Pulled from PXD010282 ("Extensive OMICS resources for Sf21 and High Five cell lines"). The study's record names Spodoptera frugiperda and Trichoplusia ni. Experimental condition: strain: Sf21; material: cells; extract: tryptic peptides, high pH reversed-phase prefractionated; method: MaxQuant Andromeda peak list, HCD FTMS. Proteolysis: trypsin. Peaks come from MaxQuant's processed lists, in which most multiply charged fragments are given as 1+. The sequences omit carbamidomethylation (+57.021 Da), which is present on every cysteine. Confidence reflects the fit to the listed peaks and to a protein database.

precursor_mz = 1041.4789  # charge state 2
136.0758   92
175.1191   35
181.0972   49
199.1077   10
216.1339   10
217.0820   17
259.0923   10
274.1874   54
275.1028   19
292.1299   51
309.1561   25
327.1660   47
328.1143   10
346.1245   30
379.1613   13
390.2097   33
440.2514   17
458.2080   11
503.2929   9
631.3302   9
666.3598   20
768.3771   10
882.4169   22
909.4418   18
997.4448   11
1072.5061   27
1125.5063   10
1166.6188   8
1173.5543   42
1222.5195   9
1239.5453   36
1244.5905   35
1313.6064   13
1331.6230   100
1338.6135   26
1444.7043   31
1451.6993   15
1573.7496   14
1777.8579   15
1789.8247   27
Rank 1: (ac)-MMPTQLVNQDNHQNDVR
Match probability: 99%
PTMs: acetylation on the N-terminus; Calculated mass: 2080.9419 Da; Precursor mass error: +0.7 ppm; Intensity explained: 33%; Cleavages seen: 10 of 16; From protein: Protein kinase C (LOC118271914, A0A9R0EUA5); Organism: Spodoptera frugiperda; Neutral mass: 2080.943 Da; Stretches of unproven order: M1-M2, P3-Q5, H12-D15
What each peak is: 175.1191 y1, 274.1874 y2, 309.1561 int. PTQ-H2O, 327.1660 int. PTQ, 440.2514 int. PTQL, 458.2080 int. MPTQ, 768.3771 y6, 882.4169 y7, 997.4448 y8, 1125.5063 y9, 1222.5195 y10-NH3, 1239.5453 y10, 1338.6135 y11, 1451.6993 y12, 1777.8579 y15
Probably mixed in: YQSEEISATYNEYISQR, 2+, precursor 1040.98. Ions: 292.1299 b2, 379.1613 b3, 390.2097 y3, 503.2929 y4, 666.3598 y5, 909.4418 y7, 1072.5061 y8, 1173.5543 y9, 1244.5905 y10, 1331.6230 y11, 1444.7043 y12, 1573.7496 y13, 1789.8247 y15